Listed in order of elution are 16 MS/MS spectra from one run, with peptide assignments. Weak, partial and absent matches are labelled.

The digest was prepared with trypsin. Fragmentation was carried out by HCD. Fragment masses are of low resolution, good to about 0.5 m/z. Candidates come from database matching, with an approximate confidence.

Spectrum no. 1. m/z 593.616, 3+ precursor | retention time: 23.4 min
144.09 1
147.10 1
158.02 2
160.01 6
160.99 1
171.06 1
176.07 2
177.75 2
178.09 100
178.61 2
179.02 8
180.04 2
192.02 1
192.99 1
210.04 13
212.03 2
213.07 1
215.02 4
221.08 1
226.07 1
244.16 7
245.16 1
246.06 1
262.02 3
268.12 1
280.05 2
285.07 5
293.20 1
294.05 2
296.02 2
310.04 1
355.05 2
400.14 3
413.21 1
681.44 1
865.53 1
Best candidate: (carb)-GGGASPDSPNSKPQPDPK
Probability: 0.35
Runners-up: something else [0.65]
Annotated peaks: 244.16: y2, 158.02: b2, 215.02: b3, 355.05: b5-H2O, 178.09: b5-H2O^2

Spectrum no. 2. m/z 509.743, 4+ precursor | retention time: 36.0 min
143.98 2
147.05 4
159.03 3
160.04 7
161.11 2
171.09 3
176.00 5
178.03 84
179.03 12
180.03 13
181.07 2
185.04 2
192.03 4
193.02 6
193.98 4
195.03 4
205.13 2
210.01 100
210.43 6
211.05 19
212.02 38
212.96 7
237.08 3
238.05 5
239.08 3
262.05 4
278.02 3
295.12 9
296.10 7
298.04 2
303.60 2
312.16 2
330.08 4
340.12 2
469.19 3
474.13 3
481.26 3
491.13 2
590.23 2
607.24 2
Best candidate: QQTEHAVEGDC(cam)DIH(cam)VLK
Probability: 0.15
Runners-up: QQTEH(cam)AVEGDC(cam)DIHVLK [0.05]; QQTEHAVE(cam)GDC(cam)DIHVLK [0.05]; something else [0.75]
Annotated peaks (best match): 147.05: y1, 180.03: y3^2 or b3^2

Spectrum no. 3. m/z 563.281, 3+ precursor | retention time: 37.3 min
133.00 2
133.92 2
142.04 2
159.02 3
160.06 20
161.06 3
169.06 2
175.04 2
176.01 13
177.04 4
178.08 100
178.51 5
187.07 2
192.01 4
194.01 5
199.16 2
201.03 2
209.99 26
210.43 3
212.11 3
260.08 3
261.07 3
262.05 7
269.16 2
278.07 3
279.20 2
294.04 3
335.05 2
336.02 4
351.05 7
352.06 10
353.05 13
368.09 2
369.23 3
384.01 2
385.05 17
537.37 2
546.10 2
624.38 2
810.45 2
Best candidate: (cam)-VPAPPETEGESPAPPR
Probability: 0.30
Runners-up: something else [0.70]
Annotated peaks: 369.23: y3, 537.37: y5, 810.45: y8, 352.06: y3-NH3

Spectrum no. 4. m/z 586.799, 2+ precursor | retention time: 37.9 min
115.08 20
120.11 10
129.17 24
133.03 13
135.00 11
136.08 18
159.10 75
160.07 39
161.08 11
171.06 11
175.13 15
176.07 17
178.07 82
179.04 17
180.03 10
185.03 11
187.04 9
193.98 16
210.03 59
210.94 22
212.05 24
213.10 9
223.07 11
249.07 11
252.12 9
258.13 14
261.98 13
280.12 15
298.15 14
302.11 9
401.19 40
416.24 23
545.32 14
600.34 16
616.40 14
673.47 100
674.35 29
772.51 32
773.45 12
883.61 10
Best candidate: (cam)-VDEVGAEALGR
Probability: 0.55
Runners-up: VD(cam)EVGAEALGR [0.10]; VDE(cam)VGAEALGR [0.10]; something else [0.25]
Annotated peaks (best match): 175.13: y1, 416.24: y4, 545.32: y5, 616.40: y6, 673.47: y7, 772.51: y8, 401.19: b3, 129.17: a1, 600.34: a6, 674.35: y7 M+1, 773.45: y8 M+1

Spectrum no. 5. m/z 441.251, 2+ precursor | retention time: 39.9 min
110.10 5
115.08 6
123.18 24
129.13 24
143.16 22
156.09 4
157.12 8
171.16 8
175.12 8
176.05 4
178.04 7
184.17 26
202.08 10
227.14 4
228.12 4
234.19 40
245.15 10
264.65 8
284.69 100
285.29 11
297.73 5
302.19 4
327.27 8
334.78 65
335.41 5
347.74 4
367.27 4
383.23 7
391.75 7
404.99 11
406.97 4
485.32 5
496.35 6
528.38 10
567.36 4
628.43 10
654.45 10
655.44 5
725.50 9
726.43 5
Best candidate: GVASALAHR
Probability: 0.85
Runners-up: something else [0.15]
Mods: none; Calculated monoisotopic mass: 880.4879 Da; Explained intensity: 17%; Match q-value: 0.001
Annotated peaks: 175.12: y1, 383.23: y3, 496.35: y4, 567.36: y5, 654.45: y6, 725.50: y7, 157.12: b2, 228.12: b3, 129.13: a2, 110.10: imm(H), 655.44: y6 M+1

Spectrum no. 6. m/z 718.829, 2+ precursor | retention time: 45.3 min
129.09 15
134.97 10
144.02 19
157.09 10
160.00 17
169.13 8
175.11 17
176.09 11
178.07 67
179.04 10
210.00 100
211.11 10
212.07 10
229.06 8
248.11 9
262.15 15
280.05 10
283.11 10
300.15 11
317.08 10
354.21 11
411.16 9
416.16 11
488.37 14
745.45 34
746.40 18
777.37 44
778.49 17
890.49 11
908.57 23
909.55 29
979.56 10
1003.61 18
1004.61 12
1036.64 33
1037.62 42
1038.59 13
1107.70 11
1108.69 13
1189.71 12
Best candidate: SC(cam)SVLLPC(cam)EESR
Probability: 0.90
Mods: carbamidomethylation on C2 and carbamidomethylation on C8; Calculated monoisotopic mass: 1435.6436 Da; Explained intensity: 24%; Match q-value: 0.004
Annotated peaks: 175.11: y1, 262.15: y2, 777.37: y6, 890.49: y7, 1003.61: y8, 1189.71: y10, 248.11: b2, 157.09: y1-H2O, 317.08: b3-H2O, 416.16: b4-H2O, 778.49: y6 M+1, 1004.61: y8 M+1

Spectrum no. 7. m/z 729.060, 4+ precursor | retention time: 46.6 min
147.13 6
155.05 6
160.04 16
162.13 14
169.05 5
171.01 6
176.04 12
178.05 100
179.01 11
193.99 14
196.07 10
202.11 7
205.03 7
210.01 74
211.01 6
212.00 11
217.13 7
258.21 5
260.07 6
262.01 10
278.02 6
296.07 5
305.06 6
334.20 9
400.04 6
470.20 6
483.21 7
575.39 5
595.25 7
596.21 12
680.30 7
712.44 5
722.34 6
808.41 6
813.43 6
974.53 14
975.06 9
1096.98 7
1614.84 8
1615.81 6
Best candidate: (cam)-SC(cam)ESNSPFPVHPGTPEC(cam)C(cam)THEGLEK
Probability: 0.40
Runners-up: something else [0.60]
Annotated peaks: 147.13: y1, 575.39: y5, 712.44: y6, 813.43: y7, 680.30: y11^2, 1614.84: y14, 974.53: y17^2, 1096.98: y19^2, 305.06: b2, 722.34: b6, 258.21: y2-H2O, 1615.81: y14 M+1

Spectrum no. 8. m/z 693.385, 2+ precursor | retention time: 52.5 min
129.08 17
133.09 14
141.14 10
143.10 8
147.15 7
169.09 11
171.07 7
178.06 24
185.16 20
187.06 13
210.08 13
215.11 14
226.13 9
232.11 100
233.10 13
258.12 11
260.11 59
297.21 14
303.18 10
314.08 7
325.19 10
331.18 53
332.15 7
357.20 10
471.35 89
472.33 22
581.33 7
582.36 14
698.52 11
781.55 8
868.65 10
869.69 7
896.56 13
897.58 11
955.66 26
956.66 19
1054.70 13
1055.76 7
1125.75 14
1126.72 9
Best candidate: C(cam)VAVSGLVQPAGVK picked at isotope +1
Probability: 0.99
Mods: carbamidomethylation on C1; Calculated monoisotopic mass: 1383.7544 Da; Explained intensity: 72%; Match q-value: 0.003
Annotated peaks: 147.15: y1, 471.35: y5, 698.52: y7, 868.65: y9, 955.66: y10, 1054.70: y11, 1125.75: y12, 260.11: b2, 331.18: b3, 129.08: y1-H2O, 357.20: y4-NH3, 581.33: y6-H2O, 582.36: y6-NH3, 896.56: b9-H2O, 133.09: a1, 232.11: a2, 303.18: a3 or y3, 472.33: y5 M+1, 869.69: y9 M+1, 956.66: y10 M+1, 1055.76: y11 M+1, 1126.72: y12 M+1

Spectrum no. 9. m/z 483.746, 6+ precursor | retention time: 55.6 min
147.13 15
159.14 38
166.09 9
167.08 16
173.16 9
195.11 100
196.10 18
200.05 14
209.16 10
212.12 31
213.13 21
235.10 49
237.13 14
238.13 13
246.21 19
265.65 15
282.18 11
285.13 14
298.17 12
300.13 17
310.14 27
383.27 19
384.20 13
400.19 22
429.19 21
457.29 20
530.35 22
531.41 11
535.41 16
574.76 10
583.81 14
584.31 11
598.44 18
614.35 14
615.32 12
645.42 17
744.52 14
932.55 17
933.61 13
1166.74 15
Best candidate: (cam)-QMDFWKPDSVAQIKPHSTVDFHVK
Probability: 0.25
Runners-up: something else [0.75]
Annotated peaks: 147.13: y1, 246.21: y2, 383.27: y3, 530.35: y4, 265.65: y4^2, 645.42: y5, 744.52: y6, 932.55: y8, 535.41: y9^2, 1166.74: y10, 583.81: y10^2, 598.44: y16^3, 300.13: b2-NH3, 159.14: imm(W)

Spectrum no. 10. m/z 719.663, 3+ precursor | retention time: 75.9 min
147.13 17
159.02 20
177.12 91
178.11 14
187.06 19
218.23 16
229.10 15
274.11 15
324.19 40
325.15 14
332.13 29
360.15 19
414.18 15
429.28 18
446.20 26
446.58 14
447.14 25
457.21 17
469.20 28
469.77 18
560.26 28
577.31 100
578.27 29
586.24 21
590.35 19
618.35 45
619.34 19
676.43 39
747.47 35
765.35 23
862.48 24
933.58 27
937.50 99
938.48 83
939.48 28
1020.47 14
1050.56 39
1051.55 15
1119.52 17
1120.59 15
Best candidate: (cam)-FFEHFGDLSSADAVMNNAK
Probability: 0.35
Runners-up: FFEH(cam)FGDLSSADAVMNNAK [0.30]; FFE(cam)HFGDLSSADAVMNNAK [0.10]; something else [0.25]
Annotated peaks (best match): 147.13: y1, 218.23: y2, 332.13: y3, 446.20: y4, 577.31: y5, 676.43: y6, 747.47: y7, 862.48: y8, 933.58: y9, 1020.47: y10, 618.35: b4, 765.35: b5, 937.50: b7, 469.20: b7^2, 1050.56: b8, 429.28: y4-NH3, 1119.52: b9-H2O, 177.12: a1, 324.19: a2, 590.35: a4, 578.27: y5 M+1, 619.34: b4 M+1, 1051.55: b8 M+1, 1120.59: b9-H2O M+1

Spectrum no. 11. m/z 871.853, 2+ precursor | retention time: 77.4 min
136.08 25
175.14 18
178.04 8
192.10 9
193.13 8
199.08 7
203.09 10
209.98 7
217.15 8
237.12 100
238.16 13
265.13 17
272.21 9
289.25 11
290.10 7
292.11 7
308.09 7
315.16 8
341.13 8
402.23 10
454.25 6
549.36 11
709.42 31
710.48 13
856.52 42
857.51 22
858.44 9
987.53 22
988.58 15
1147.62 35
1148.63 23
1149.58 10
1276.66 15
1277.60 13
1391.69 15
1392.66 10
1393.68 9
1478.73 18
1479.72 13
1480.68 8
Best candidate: TYSN(deam)EC(cam)MFC(cam)FLNR
Probability: 0.95
Mods: deamidation on N4, carbamidomethylation on C6 and carbamidomethylation on C9; Calculated monoisotopic mass: 1741.6898 Da; Explained intensity: 77%
Annotated peaks: 175.14: y1, 289.25: y2, 402.23: y3, 549.36: y4, 709.42: y5, 856.52: y6, 987.53: y7, 1147.62: y8, 1276.66: y9, 1391.69: y10, 1478.73: y11, 265.13: b2, 272.21: y2-NH3, 237.12: a2, 136.08: imm(Y), 710.48: y5 M+1, 857.51: y6 M+1, 988.58: y7 M+1, 1148.63: y8 M+1, 1277.60: y9 M+1, 1392.66: y10 M+1, 1479.72: y11 M+1

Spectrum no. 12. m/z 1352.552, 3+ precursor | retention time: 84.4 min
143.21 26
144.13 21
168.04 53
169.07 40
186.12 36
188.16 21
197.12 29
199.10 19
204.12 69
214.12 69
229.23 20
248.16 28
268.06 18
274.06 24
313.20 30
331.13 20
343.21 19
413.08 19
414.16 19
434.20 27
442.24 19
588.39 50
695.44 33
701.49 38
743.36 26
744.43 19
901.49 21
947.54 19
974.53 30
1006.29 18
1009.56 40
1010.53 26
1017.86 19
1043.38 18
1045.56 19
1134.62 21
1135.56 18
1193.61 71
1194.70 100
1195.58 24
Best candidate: VNVEVSAEDM(cam)LTC(cam)C(cam)GSEC(cam)GDGC(cam)NGGFPSGAWNFWTK
Probability: 0.10
Runners-up: VNVEVSAE(cam)DMLTC(cam)C(cam)GSEC(cam)GDGC(cam)NGGFPSGAWNFWTK [0.05]; VNVEVSAEDMLTC(cam)C(cam)GSE(cam)C(cam)GDGC(cam)NGGFPSGAWNFWTK [0.05]; VNVEVSAED(cam)MLTC(cam)C(cam)GSEC(cam)GDGC(cam)NGGFPSGAWNFWTK [0.05]; something else [0.75]
Annotated peaks (best match): 248.16: y2, 434.20: y3, 695.44: y5, 1009.56: y8, 1193.61: y10, 214.12: b2, 313.20: b3, 442.24: b4, 197.12: b2-NH3, 186.12: a2, 1010.53: y8 M+1

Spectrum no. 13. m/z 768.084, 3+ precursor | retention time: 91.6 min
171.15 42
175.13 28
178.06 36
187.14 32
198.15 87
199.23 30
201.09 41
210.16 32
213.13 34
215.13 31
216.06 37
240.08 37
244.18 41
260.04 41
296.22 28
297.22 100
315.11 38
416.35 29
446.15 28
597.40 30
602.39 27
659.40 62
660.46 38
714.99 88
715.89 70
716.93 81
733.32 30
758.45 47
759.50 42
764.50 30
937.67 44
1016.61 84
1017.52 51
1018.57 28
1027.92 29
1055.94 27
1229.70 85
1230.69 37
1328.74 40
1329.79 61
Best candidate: (cam)-ASVISLFAKVNVEEVGGEALGR
Probability: 0.35
Runners-up: (cam)-ASVLSLFAKVNVEEVGGEALGR [0.35]; something else [0.30]
Annotated peaks (best match): 175.13: y1, 416.35: y4, 602.39: y6, 659.40: y7, 758.45: y8, 1016.61: y10, 1229.70: y12, 1328.74: y13, 216.06: b2, 315.11: b3, 198.15: b2-H2O, 297.22: b3-H2O, 1027.92: b20-NH3^2, 1055.94: b21-H2O^2 or b21-NH3^2, 1017.52: y10 M+1, 1230.69: y12 M+1

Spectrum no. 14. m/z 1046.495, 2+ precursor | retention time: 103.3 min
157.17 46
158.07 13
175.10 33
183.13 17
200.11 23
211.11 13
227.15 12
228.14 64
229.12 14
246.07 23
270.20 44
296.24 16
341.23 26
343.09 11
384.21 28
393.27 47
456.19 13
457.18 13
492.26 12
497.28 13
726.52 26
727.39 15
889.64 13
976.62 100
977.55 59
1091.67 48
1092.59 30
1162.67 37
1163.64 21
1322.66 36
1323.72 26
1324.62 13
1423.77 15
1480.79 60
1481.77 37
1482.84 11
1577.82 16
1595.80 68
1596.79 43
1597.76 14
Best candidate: (carb)-LLNLDGTC(cam)ADSYSFVFAR
Probability: 0.85
Runners-up: something else [0.15]
Mods: carbamylation on the N-terminus and carbamidomethylation on C8; Calculated monoisotopic mass: 2090.9731 Da; Explained intensity: 82%; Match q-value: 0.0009
Annotated peaks: 175.10: y1, 246.07: y2, 393.27: y3, 492.26: y4, 726.52: y6, 889.64: y7, 976.62: y8, 1091.67: y9, 1162.67: y10, 1322.66: y11, 1423.77: y12, 1480.79: y13, 1595.80: y14, 157.17: b1, 270.20: b2, 384.21: b3, 497.28: b4, 228.14: y2-H2O, 1577.82: y14-H2O, 727.39: y6 M+1, 977.55: y8 M+1, 1092.59: y9 M+1, 1163.64: y10 M+1, 1323.72: y11 M+1, 1481.77: y13 M+1, 1596.79: y14 M+1

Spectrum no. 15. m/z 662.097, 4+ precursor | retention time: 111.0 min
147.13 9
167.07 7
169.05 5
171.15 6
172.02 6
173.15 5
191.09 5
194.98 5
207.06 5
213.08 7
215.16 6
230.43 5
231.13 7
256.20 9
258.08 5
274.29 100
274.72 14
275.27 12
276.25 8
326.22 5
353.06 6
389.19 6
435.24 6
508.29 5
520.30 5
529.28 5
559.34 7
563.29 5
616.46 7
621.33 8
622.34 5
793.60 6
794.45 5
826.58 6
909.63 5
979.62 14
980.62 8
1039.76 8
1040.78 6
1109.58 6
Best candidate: (carb)-QKPQITEEQLETVVADFSGLLEK
Probability: 0.35
Runners-up: something else [0.65]
Annotated peaks: 147.13: y1, 389.19: y3, 559.34: y5, 793.60: y7, 979.62: y9, 563.29: b9^2, 258.08: y2-H2O, 508.29: b4-NH3, 621.33: b5-NH3, 980.62: y9 M+1

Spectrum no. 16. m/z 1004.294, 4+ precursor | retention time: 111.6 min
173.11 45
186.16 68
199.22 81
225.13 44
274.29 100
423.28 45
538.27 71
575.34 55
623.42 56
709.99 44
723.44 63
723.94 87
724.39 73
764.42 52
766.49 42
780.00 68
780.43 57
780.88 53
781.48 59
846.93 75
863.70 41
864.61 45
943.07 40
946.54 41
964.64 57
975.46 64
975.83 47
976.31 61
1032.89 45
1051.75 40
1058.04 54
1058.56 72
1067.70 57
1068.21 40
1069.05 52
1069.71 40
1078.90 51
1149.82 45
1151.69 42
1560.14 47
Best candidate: LLSHSLLVTLAC(cam)HLPNDFTPAVHASLDKFLANVSTVL
Probability: 0.90
Mods: carbamidomethylation on C12; Calculated monoisotopic mass: 4013.1448 Da; Explained intensity: 26%; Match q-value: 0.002
Annotated peaks: 538.27: b5, 764.42: b7, 863.70: b8, 964.64: b9, 723.44: b13^2, 780.00: b14^2, 943.07: b17^2, 975.46: b27^3, 199.22: a2, 946.54: b9-H2O or y9-NH3